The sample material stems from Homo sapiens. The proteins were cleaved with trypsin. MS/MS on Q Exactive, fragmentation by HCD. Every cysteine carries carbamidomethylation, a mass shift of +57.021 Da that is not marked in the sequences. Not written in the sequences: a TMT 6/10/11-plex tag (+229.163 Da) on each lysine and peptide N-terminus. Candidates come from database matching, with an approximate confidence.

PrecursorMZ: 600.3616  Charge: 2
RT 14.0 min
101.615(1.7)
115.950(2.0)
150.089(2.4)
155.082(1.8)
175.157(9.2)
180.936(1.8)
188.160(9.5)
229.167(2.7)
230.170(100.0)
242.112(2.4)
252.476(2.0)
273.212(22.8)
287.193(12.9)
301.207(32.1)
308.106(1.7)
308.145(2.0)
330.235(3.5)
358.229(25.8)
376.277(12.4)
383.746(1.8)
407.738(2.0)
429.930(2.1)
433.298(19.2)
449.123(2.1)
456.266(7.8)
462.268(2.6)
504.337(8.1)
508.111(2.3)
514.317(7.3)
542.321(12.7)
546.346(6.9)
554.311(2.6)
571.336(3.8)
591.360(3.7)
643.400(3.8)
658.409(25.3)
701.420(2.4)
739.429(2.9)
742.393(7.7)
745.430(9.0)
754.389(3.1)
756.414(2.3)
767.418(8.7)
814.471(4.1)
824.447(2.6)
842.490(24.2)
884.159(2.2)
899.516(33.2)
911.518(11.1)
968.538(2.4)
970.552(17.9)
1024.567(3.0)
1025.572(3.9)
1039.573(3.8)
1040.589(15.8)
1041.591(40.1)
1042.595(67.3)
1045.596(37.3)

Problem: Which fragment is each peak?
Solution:
376.28 y1
433.30 y2
504.34 y3
658.41 y5
842.49 y7
899.52 y8
301.21 b1
358.23 b2
824.45 b8
273.21 a1
330.24 a2
591.36 precursor-H2O²⁺
242.11 int GPS
230.17 whole tag

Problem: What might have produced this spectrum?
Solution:
- AGPSGPAGK, probability 99%

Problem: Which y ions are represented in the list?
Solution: y1, y2, y3, y5, y7 and y8.